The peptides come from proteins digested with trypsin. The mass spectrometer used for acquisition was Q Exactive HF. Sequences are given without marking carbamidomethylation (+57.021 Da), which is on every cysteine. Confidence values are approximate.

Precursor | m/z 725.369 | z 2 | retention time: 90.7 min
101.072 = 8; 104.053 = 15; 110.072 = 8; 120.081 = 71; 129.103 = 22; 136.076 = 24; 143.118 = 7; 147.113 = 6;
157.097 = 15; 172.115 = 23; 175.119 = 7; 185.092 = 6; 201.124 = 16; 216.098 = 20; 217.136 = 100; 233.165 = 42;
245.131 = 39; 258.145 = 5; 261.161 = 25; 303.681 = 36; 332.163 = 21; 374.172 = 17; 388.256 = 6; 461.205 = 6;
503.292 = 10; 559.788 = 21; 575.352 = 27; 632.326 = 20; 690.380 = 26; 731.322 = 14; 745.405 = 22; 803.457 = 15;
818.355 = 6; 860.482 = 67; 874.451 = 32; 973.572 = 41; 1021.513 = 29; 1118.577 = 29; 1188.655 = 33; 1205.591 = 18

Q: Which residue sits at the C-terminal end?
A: Lysine, i.e. K.

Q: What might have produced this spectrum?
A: MLSPFELEDLQK
Assignment confidence: near certain, 99%
Other possibilities: none in contention

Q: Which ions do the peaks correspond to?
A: 101.072 is immonium Q, 104.053 is immonium M, 120.081 is immonium F, 129.103 is y1-H2O, 147.113 is y1, 157.097 is internal SP-CO, 185.092 is internal SP, 201.124 is internal LS, 217.136 is a2, 245.131 is b2, 258.145 is y2-NH3, 332.163 is b3, 374.172 is internal PFE, 388.256 is y3, 461.205 is internal SPFE, 559.788 is y9²⁺, 632.326 is y5, 731.322 is internal PFELED, 745.405 is y6, 874.451 is y7, 1021.513 is y8, 1118.577 is y9, 1205.591 is y10
Probably co-isolated: FLSQLGIDSLTVR [z=2] - 175.119 is y1, 261.161 is b2, 575.352 is y5, 690.380 is y6, 803.457 is y7, 860.482 is y8, 973.572 is y9, 1188.655 is y11